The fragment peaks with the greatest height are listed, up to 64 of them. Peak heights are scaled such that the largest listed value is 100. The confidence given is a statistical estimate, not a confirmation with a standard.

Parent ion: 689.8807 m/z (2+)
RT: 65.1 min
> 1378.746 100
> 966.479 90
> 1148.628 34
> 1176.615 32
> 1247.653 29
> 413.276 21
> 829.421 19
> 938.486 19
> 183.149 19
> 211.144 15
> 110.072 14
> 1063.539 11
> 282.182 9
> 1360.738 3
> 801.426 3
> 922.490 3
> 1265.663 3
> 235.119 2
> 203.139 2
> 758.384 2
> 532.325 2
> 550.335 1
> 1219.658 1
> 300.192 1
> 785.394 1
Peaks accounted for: 110.072 Imm-H, 183.149 internal PI-28, 203.139 y2, 211.144 internal PI, 235.119 internal HP, 282.182 internal PIA, 413.276 y4, 550.335 y5, 758.384 b6, 801.426 a7, 829.421 b7, 938.486 a8, 966.479 b8, 1063.539 b9, 1148.628 a10, 1176.615 b10, 1219.658 a11, 1247.653 b11, 1378.746 parent
Proposed sequence: (pyro)-QERFLTAHPIAL (near certain)
Mods: cyclisation to pyroglutamate on the N-terminus; Monoisotopic mass: 1377.7405 Da; Precursor error: +4.6 ppm; Matched intensity: 97%; Backbone bonds with an ion: 6 of 11; Neutral mass: 1377.747 Da; Order taken from the database: Q1-T6

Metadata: Species: Tenebrio molitor. These are peptides measured without any protease digest. Instrument for these spectra: Q Exactive.